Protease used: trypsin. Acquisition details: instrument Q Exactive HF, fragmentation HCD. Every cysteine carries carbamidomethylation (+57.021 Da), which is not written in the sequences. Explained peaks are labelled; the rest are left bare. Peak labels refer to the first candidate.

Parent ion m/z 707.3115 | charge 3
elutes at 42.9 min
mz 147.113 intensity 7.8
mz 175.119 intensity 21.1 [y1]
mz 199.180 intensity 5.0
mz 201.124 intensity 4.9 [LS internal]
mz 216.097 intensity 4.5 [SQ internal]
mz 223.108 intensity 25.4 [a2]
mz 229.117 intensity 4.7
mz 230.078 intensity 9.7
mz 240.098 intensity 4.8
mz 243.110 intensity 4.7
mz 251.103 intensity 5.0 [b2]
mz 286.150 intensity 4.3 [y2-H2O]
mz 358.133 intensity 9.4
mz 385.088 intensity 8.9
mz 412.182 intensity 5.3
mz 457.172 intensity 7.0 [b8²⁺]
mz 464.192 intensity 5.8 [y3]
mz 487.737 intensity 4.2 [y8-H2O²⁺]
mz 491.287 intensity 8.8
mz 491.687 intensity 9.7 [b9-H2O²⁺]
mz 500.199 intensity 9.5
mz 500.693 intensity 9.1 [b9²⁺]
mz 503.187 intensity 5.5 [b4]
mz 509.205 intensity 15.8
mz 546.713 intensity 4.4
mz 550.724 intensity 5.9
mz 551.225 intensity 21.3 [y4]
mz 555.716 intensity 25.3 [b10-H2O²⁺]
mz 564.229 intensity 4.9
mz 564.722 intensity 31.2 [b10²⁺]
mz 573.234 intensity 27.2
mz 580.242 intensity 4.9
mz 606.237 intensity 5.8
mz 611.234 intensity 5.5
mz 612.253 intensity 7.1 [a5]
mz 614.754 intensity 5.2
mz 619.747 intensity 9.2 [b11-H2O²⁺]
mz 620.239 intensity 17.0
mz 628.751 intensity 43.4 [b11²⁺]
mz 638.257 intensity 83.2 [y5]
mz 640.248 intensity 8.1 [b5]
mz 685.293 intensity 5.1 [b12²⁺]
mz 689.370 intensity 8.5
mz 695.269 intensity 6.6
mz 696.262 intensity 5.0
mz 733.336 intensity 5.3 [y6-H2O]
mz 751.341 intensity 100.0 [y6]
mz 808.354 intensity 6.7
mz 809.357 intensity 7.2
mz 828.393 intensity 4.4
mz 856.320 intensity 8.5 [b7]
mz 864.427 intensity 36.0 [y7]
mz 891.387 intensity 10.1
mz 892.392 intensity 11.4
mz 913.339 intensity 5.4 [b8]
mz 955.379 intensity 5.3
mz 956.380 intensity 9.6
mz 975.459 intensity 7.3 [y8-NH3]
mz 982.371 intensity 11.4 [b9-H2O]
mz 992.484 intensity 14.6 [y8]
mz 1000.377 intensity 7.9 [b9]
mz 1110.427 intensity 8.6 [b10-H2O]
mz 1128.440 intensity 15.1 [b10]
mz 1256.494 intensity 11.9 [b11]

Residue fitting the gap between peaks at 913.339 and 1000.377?
The spacing of 87.038 matches serine (S), whose residue mass is 87.032.

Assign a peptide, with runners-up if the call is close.
SYDHHTDGSQQILSSCQ[Deamidated]R - very high

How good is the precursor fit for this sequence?
By calculation the m/z is 707.3081, which means an error of +4.8 ppm.

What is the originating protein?
ERGIC-53-like protein (ile-1, G5EDE8, Caenorhabditis elegans), residues 158 to 175.

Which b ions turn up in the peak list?
b2, b4, b5, b7, b8, b9, b10, b11 and b12.

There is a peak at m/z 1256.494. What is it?
m/z 1256.494 is assigned as b11, that is, the first 11 residues (SYDHHTDGSQQ), charge 1+.